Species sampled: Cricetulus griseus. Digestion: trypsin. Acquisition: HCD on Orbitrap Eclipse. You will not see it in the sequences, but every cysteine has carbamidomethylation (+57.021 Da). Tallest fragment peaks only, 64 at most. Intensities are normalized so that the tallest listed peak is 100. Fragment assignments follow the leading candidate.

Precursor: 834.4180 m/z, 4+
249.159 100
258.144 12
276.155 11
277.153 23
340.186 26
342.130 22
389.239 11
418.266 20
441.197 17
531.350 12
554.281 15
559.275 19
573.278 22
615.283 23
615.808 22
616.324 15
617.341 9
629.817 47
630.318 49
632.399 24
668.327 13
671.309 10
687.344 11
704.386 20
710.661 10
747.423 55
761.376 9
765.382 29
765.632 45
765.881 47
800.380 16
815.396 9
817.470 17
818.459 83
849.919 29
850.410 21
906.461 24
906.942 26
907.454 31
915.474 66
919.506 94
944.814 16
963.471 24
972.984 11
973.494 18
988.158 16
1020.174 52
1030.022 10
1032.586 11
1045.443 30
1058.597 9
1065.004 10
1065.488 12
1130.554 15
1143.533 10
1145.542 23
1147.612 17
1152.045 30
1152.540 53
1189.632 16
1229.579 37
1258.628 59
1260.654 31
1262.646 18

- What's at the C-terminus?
  Lysine, K.

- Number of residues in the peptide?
  30 residues.

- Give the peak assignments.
  418.27 is y4, 531.35 is y5, 632.40 is y6, 747.42 is y7, 818.46 is y8, 919.51 is y9, 1032.59 is y10, 1147.61 is y11, 1262.65 is y12, 1145.54 is b10, 573.28 is b10^2+, 1258.63 is b11, 629.82 is b11^2+, 800.38 is b14^2+, 849.92 is b15^2+, 906.46 is b16^2+, 963.47 is b17^2+, 1152.05 is b20^2+, 1030.02 is y19-H2O^2+, 1143.53 is b20-NH3^2+, 340.19 is IPE internal, 342.13 is PED internal, 441.20 is PEDV internal, 554.28 is PEDVL internal, 668.33 is PEDVLN internal, 630.32 is b11^2+ isotope, 1152.54 is b20^2+ isotope

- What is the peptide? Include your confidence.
  * KKEPVGDDEFIPEDVLNFDDLTADTLSALK, 99%

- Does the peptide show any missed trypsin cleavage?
  The peptide has 2, after K1 and K2.

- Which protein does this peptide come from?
  Serine--tRNA ligase, cytoplasmic (SARS1, P26636), residues 70 to 99.

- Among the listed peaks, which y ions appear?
  y4, y5, y6, y7, y8, y9, y10, y11 and y12.

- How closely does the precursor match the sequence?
  Taking 834.4199 as the calculated m/z, the error equals -2.2 ppm.